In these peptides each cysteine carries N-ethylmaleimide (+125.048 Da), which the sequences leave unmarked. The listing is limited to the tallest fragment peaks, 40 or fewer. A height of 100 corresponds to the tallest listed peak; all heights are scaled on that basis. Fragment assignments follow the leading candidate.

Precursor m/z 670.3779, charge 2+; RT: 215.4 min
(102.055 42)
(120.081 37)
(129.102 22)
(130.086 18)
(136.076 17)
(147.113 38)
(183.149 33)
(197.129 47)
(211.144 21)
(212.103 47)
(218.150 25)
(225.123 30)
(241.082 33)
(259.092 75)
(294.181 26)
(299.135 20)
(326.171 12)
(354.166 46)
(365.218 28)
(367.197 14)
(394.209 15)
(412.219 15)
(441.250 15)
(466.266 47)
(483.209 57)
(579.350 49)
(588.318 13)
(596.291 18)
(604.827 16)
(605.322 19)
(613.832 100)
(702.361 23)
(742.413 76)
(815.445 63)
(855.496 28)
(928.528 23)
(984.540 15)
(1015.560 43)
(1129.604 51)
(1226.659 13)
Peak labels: 147.113 [y1] | 294.181 [y2] | 441.250 [y3] | 588.318 [y4] | 702.361 [y5] | 815.445 [y6] | 928.528 [y7] | 1015.560 [y8] | 1129.604 [y9] | 1226.659 [y10] | 613.832 [y10^2] | 211.144 [b2] | 412.219 [b4] | 129.102 [y1-18] | 130.086 [y1-17] | 604.827 [y10-18^2] | 605.322 [y10-17^2] | 394.209 [b4-18] | 183.149 [a2] | 212.103 [internal PN] | 299.135 [internal PNS] | 120.081 [F immonium]
Rank 1: LPNSILNFFFK
Estimated confidence: very likely
Formula: C67H98N14O15 | Calculated mass: 1338.7336 Da | Mass error: +5.7 ppm | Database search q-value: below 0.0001 | Stretches of unproven order: none

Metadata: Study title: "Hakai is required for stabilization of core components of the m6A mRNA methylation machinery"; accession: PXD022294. The specimen is from Drosophila melanogaster. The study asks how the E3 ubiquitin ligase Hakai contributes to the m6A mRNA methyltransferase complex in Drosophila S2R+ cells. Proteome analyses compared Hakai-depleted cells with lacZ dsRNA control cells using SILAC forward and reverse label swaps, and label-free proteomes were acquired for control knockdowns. Sample details: strain: S2R+; material: cells; genotype: control knockdown (lacZ dsRNA). The protease here was trypsin. MS instrument: Q Exactive Plus | fragmentation: HCD.